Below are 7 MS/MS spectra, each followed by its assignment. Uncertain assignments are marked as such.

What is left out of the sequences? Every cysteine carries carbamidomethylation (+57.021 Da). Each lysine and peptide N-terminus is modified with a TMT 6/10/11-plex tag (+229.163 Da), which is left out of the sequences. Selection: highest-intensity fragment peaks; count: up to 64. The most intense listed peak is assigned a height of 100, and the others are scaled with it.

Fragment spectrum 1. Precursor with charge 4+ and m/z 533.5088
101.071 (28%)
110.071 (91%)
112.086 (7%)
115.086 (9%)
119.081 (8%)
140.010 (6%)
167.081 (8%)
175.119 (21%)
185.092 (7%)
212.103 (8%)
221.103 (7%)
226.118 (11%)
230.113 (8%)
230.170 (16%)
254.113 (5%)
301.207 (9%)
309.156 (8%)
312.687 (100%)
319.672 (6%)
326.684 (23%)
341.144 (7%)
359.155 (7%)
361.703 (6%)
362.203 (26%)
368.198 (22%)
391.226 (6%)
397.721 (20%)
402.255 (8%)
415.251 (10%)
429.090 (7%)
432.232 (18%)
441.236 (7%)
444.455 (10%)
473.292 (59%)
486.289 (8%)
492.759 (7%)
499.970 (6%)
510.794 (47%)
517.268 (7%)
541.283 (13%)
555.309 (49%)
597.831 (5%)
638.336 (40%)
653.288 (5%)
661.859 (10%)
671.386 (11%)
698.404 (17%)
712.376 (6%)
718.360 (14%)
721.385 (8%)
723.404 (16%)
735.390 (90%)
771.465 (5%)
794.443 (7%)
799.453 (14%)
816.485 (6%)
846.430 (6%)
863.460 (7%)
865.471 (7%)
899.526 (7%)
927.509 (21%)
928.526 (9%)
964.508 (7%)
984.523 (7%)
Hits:
  AGGAS(+79.97)PAASSTTQPPTQHR 99%
Modifications: phosphorylation on S5
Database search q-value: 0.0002
Matched peaks: {"y1": 175.12, "y4": 541.28, "y5": 638.34, "y5++": 319.67, "y6": 735.39, "y6++": 368.20, "y7++": 432.23, "b1": 301.21, "b3": 415.25, "b4": 486.29, "b5": 653.29, "y6-NH3": 718.36, "y7-NH3": 846.43, "b5-H3PO4": 555.31, "b7-H3PO4": 723.40, "b8-H3PO4": 794.44, "int. TQ-H2O": 212.10, "int. QP": 226.12, "int. TQ": 230.11, "Q immonium": 101.07, "H immonium": 110.07, "R-NH3 immonium": 112.09, "tag ion": 230.17}

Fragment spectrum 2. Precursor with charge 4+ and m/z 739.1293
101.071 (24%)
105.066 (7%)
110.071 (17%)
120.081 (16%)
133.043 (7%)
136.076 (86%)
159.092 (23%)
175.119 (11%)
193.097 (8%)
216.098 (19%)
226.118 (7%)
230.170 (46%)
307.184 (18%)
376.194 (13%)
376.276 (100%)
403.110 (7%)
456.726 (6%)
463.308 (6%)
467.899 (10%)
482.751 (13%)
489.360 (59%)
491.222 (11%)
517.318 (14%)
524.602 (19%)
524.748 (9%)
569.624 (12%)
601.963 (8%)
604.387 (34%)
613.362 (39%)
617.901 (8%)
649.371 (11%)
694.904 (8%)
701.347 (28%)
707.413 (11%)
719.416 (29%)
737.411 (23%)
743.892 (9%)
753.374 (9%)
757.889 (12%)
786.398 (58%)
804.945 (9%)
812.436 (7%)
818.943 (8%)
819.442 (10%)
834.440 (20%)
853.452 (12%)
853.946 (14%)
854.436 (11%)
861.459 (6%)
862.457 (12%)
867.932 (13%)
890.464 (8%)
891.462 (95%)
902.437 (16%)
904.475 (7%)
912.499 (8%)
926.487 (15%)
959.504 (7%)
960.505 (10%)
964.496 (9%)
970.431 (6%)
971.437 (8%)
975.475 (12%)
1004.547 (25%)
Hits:
  RGTS(+79.97)PRPPEGGLGYSQLGDDDLK 95%
Modifications: phosphorylation on S4
Matched peaks: {"y1": 376.28, "y2": 489.36, "y3": 604.39, "y4": 719.42, "y5": 834.44, "y6": 891.46, "y7": 1004.55, "b6": 964.50, "b6++": 482.75, "b11++": 701.35, "b11+++": 467.90, "b12++": 757.89, "b13++": 786.40, "b13+++": 524.60, "b14++": 867.93, "b16++": 975.48, "b4-H3PO4": 613.36, "b4-H3PO4++": 307.18, "b13-H3PO4++": 737.41, "b14-H3PO4++": 818.94, "b15-H3PO4++": 862.46, "b15-H2O++": 902.44, "b16-H3PO4++": 926.49, "int. SQ": 216.10, "int. GDDD": 403.11, "Q immonium": 101.07, "Y immonium": 136.08, "tag ion": 230.17, "b14-H3PO4++ 13C": 819.44}

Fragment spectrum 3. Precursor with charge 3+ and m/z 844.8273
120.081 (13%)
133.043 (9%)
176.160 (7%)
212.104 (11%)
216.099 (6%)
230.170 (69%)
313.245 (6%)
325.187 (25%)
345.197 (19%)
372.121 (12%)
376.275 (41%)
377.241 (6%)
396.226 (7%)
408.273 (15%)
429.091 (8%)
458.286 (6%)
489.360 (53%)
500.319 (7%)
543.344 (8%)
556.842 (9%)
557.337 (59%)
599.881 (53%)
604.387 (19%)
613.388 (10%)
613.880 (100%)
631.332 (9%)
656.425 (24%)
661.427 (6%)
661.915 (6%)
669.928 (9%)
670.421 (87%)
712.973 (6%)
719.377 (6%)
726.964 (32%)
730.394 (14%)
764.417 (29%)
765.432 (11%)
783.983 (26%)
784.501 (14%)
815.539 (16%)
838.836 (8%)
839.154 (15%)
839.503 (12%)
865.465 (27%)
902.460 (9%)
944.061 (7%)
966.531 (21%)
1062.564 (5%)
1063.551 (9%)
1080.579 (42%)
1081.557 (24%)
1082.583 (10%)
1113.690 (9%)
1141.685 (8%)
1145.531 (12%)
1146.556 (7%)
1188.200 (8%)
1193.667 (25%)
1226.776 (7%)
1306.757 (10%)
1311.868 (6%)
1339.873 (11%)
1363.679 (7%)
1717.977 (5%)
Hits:
  DLKPSNLLLNTTCDLK 50%
  DLKPSNLLINTTCDLK 50%
Matched peaks for the leading candidate: {"y1": 376.28, "y2": 489.36, "y3": 604.39, "y4": 764.42, "y5": 865.47, "b1": 345.20, "b2": 458.29, "b3": 815.54, "b3++": 408.27, "b5++": 500.32, "b6++": 557.34, "b7++": 613.88, "b8++": 670.42, "b9++": 726.96, "b10++": 783.98, "p-NH3+++": 839.15, "int. NT": 216.10, "C(cam) immonium": 133.04, "tag ion": 230.17}

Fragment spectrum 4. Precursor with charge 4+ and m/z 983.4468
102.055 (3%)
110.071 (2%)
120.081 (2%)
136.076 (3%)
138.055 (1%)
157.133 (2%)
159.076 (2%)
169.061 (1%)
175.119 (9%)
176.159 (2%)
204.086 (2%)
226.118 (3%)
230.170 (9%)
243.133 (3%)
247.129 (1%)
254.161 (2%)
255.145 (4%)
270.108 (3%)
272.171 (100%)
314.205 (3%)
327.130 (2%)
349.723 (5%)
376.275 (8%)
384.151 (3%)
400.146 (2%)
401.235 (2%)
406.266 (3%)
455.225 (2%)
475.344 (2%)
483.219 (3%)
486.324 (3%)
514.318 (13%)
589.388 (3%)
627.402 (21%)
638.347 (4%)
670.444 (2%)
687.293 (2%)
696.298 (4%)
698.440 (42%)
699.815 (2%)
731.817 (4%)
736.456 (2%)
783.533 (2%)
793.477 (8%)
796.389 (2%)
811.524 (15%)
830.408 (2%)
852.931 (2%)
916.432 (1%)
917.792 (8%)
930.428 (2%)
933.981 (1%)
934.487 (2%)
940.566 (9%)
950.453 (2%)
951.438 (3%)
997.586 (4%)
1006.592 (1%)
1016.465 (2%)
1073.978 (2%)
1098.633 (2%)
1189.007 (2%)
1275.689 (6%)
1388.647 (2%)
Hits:
  NGILAIEGTGSDVDDDMS(+79.97)GDEKQDNESNVDPR 98%
Modifications: phosphorylation on S18
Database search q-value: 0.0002
Matched peaks: {"y1": 175.12, "y2": 272.17, "y8": 930.43, "y12++": 830.41, "y14++": 916.43, "b2": 401.24, "b3": 514.32, "b4": 627.40, "b5": 698.44, "b6": 811.52, "b7": 940.57, "b8": 997.59, "b9": 1098.63, "y2-H2O": 254.16, "y2-NH3": 255.15, "y16-H3PO4++": 1016.47, "y17-H3PO4++": 1073.98, "y19-H3PO4++": 1189.01, "a3": 486.32, "a5": 670.44, "a6": 783.53, "int. GT": 159.08, "int. IE": 243.13, "E immonium": 102.06, "tag ion": 230.17}

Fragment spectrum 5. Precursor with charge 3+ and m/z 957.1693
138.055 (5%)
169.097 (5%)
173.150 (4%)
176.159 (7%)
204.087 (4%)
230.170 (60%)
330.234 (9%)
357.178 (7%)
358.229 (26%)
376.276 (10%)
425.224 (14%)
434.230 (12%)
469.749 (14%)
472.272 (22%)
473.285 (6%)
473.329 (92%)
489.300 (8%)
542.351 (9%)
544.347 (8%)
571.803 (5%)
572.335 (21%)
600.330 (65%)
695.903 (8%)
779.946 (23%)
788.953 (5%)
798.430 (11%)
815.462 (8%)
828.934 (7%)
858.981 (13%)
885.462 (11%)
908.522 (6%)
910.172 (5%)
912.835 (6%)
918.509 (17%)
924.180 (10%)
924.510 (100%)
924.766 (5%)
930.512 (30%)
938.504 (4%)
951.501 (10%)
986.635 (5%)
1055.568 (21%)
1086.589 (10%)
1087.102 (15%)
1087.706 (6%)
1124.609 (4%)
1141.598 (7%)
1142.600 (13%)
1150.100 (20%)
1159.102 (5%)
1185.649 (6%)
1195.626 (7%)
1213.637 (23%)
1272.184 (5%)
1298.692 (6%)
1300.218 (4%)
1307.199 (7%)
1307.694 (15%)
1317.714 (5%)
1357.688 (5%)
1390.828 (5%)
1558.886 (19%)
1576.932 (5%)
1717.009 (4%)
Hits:
  QNQPTSAVSAPASSETSKS(+79.97)PK 95%
Modifications: phosphorylation on S19
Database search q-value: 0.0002
Matched peaks: {"y1": 376.28, "y2": 473.33, "y11++": 828.93, "b1": 358.23, "b2": 472.27, "b3": 600.33, "b5": 798.43, "b6": 885.46, "b8": 1055.57, "b9": 1142.60, "b10": 1213.64, "y3-H3PO4": 542.35, "y5-H3PO4": 986.64, "y6-H3PO4++": 544.35, "y9-H3PO4++": 695.90, "y11-H3PO4": 1558.89, "y11-H3PO4++": 779.95, "y12-H3PO4++": 815.46, "y13-H3PO4++": 858.98, "y14-H3PO4++": 908.52, "b10-H2O": 1195.63, "b19-H3PO4++": 1150.10, "a1": 330.23, "a3": 572.34, "a10": 1185.65, "p-H3PO4+++": 924.51, "p-NH3+++": 951.50, "int. AP": 169.10, "int. PTSA": 357.18, "tag ion": 230.17}

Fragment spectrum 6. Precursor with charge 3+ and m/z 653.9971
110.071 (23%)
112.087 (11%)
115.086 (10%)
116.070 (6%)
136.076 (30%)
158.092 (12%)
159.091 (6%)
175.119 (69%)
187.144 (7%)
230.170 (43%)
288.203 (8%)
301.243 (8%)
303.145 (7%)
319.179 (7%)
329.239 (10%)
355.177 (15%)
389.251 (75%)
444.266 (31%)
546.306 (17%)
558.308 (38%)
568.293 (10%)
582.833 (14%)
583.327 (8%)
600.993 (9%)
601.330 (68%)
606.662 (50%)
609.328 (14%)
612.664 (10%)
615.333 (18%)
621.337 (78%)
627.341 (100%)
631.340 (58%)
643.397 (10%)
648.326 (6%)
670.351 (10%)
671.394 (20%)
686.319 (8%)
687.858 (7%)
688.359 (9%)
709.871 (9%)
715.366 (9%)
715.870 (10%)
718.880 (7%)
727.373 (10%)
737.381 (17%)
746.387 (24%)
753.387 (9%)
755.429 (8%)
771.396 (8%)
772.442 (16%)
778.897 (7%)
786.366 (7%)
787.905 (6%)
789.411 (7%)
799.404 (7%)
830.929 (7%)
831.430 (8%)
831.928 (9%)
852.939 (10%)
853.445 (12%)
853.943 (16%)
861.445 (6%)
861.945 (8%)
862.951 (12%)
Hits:
  VDNLTYRTS(+79.97)PDTLR 90%
  VDNLTYRT(+79.97)SPDTLR 5%
Modifications: phosphorylation on S9
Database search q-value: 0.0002
Matched peaks for the leading candidate: {"y1": 175.12, "y2": 288.20, "y3": 389.25, "y5": 601.33, "b1": 329.24, "b2": 444.27, "b3": 558.31, "b4": 671.39, "b5": 772.44, "b7++": 546.31, "b11++": 786.37, "y1-NH3": 158.09, "y6-H3PO4": 670.35, "y7-H3PO4": 771.40, "y12-H3PO4++": 709.87, "b9-H3PO4++": 631.34, "b11-H3PO4++": 737.38, "b12-H3PO4++": 787.91, "a1": 301.24, "a4": 643.40, "p-H3PO4+++": 621.34, "p-NH3+++": 648.33, "R-NH3 immonium": 112.09, "Y immonium": 136.08, "tag ion": 230.17}

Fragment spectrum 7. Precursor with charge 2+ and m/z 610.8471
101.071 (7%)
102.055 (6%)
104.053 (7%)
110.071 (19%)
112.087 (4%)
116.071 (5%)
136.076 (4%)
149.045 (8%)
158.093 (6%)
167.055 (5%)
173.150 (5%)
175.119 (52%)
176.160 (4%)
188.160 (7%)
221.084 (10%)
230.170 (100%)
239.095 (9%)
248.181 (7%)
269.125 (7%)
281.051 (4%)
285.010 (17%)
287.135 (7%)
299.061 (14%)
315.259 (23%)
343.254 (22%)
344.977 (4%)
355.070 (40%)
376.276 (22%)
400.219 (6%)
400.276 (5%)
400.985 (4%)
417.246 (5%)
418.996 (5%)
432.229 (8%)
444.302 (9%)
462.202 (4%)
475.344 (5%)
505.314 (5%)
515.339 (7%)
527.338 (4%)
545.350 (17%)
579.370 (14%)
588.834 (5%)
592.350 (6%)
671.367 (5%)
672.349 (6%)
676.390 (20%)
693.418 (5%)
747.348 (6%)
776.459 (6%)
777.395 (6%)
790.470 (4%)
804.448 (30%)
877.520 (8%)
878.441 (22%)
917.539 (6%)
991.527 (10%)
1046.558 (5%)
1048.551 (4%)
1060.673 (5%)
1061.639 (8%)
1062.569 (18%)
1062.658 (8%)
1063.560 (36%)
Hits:
  ITTMQLER 99%
Modifications: only the fixed ones
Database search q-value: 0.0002
Matched peaks: {"y1": 175.12, "y3": 417.25, "y6": 777.40, "y7": 878.44, "b1": 343.25, "b2": 444.30, "b3": 545.35, "b4": 676.39, "b5": 804.45, "b6": 917.54, "y1-NH3": 158.09, "y2-NH3": 287.14, "y3-NH3": 400.22, "b3-H2O": 527.34, "a1": 315.26, "a5": 776.46, "int. TTMQ": 462.20, "Q immonium": 101.07, "E immonium": 102.06, "M immonium": 104.05, "R-NH3 immonium": 112.09, "tag ion": 230.17}

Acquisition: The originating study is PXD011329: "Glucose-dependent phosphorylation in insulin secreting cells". The sample material stems from Rattus norvegicus. Proteins were digested with trypsin. The instrument in this experiment was LTQ Orbitrap Elite.